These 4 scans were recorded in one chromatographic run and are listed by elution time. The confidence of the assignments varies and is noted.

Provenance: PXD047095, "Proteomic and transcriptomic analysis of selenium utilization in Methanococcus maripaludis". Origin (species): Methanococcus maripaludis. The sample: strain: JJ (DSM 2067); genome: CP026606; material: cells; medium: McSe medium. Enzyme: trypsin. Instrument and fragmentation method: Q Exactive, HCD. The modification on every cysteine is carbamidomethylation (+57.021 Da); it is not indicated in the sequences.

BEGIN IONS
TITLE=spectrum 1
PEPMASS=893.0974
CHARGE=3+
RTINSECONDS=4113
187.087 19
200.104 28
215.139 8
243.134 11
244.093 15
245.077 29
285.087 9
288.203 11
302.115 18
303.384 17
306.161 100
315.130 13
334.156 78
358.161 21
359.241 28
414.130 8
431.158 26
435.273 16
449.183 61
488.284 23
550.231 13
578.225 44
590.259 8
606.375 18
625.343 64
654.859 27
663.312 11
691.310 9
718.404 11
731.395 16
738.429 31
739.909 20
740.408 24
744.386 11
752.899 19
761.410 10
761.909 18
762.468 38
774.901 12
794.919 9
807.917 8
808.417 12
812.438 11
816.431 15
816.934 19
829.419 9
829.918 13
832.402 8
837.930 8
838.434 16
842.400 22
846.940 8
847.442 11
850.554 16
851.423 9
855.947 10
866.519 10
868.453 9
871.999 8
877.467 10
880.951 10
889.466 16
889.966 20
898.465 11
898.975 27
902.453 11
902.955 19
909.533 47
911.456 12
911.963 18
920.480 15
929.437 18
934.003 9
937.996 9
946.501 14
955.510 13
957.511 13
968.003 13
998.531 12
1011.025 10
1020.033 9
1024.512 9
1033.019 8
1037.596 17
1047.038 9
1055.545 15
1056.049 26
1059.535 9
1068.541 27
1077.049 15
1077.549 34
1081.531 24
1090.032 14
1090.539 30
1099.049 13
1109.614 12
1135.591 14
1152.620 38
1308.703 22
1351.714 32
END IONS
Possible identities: unidentified

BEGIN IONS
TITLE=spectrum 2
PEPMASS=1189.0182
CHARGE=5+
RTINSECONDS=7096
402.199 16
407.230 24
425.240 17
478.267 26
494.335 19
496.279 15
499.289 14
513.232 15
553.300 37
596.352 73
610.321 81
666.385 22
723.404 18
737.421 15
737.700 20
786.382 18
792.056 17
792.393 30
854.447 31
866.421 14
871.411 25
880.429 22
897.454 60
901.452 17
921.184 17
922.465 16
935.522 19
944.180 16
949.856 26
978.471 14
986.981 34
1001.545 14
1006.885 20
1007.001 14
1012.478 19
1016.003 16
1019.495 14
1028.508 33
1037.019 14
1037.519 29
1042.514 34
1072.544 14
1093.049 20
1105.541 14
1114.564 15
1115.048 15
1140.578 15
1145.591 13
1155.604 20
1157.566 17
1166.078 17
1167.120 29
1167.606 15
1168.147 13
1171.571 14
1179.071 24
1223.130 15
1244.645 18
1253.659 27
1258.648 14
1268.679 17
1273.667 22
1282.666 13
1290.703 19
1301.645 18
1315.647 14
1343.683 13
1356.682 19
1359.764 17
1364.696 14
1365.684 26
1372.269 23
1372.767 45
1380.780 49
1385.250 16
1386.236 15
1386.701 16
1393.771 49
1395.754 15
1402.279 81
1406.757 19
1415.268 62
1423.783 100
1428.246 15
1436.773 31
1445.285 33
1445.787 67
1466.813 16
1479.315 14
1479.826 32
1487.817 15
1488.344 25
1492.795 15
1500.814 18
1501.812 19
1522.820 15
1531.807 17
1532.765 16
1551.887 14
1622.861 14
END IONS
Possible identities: unknown

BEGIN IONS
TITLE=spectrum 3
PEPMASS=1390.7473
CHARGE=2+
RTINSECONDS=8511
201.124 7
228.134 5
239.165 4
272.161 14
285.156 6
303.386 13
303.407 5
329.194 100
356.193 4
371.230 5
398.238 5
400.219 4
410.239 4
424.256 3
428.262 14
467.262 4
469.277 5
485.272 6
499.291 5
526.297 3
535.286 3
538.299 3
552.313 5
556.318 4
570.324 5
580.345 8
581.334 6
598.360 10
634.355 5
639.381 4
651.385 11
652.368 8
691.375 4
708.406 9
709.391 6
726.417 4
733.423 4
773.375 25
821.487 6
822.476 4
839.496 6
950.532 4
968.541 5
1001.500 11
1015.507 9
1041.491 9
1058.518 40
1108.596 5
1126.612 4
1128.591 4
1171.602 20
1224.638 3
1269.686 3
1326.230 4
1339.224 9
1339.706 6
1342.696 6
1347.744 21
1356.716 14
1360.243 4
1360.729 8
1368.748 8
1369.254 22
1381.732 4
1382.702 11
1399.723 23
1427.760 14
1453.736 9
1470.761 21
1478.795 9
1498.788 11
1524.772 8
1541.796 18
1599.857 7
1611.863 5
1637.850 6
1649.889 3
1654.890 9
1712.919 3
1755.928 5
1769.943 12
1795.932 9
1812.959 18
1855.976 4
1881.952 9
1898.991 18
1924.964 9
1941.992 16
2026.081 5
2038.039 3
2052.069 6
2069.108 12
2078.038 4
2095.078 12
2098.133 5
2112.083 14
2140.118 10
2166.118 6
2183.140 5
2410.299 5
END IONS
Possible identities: no peptide assigned

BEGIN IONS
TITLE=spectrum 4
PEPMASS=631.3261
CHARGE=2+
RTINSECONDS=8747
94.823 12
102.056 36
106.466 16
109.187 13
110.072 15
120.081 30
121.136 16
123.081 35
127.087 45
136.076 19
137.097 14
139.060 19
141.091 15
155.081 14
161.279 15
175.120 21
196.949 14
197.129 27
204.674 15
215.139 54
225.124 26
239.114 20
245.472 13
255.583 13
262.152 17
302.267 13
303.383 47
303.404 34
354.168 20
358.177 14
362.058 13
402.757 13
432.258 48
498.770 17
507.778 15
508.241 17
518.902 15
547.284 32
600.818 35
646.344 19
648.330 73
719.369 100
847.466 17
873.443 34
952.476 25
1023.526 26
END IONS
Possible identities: none found